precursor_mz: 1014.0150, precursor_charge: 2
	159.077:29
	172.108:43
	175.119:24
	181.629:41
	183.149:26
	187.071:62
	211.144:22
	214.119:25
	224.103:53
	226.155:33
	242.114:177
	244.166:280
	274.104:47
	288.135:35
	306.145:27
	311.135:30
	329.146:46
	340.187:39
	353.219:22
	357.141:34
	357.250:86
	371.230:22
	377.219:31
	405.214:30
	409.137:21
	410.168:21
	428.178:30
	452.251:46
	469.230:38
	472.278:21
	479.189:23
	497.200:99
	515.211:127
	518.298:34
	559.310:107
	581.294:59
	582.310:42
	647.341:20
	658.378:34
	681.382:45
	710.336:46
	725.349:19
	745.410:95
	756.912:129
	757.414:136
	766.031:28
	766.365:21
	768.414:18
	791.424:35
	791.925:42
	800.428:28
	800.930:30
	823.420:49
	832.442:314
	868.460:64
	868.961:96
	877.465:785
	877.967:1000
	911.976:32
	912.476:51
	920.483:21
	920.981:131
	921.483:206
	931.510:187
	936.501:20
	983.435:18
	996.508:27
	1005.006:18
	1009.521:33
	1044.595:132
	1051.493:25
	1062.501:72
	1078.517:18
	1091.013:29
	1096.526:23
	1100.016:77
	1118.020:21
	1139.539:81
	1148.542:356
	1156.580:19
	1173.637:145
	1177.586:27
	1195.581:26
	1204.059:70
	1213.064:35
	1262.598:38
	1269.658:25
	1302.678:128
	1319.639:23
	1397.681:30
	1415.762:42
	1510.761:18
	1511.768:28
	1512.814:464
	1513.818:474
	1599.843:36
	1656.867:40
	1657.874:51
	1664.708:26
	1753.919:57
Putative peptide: DASPGSPLEELVSSVSDLPK
Confidence: high
Mods: none
Formula: C87H143N21O34
Precursor error: +2.4 ppm
Matched intensity: 79%
Bond coverage: 17 of 19
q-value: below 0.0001
Observed mass: 2026.015 Da
Stretches of unproven order: D1-A2, P19-K20
Assignments: y17²⁺+i at 877.967, y17²⁺ at 877.465, y14+i at 1513.818, y14 at 1512.814, y8 at 832.442, y2 at 244.166, y18²⁺+i at 921.483, y9 at 931.510, int(SPG) at 242.114, y11 at 1173.637, y14²⁺+i at 757.414, y10 at 1044.595, y18²⁺ at 920.981, y14²⁺ at 756.912, y12 at 1302.678, b6 at 515.211, y5 at 559.310, b6-H2O at 497.200, y17-H2O²⁺+i at 868.961, y7 at 745.410, y3 at 357.250, y17-H2O²⁺ at 868.460, b2 at 187.071, int(PGSPLE) at 581.294, y17 at 1753.919, int(SPG-H2O) at 224.103, y18-NH3²⁺ at 912.476, y16+i at 1657.874, b3 at 274.104, int(PGSPL) at 452.251, int(SPGS) at 329.146, int(PLEELV) at 681.382, y15-H2O²⁺+i at 791.925, y13 at 1415.762, int(PLEEL) at 582.310, y16 at 1656.867, int(PLE) at 340.187, int(PLEE) at 469.230, y15 at 1599.843, y15-H2O²⁺ at 791.424, y6 at 658.378, y2-H2O at 226.155, y18-H2O²⁺ at 911.976, b5 at 428.178, y15²⁺+i at 800.930, a2 at 159.077, y15²⁺ at 800.428, b12 at 1195.581, int(PL-CO) at 183.149, b11 at 1096.526, int(PL) at 211.144, b5-H2O at 410.168, y4 at 472.278, b8 at 725.349, p-H2O²⁺ at 1005.006, b10 at 983.435

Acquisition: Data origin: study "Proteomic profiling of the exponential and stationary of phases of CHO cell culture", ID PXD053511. Sample source (organism): Cricetulus griseus. Recorded for this sample: strain: CHO-K1GS (non-antibody producing); material: cell pellet; medium: CD FortiCHO with 4 mM L-glutamine; treatment: cycloheximide before harvest; dose: 100 µg/ml for 5 min; time: 96 h (exponential phase). The digest was prepared with trypsin. Data were collected with HCD fragmentation on Orbitrap Eclipse.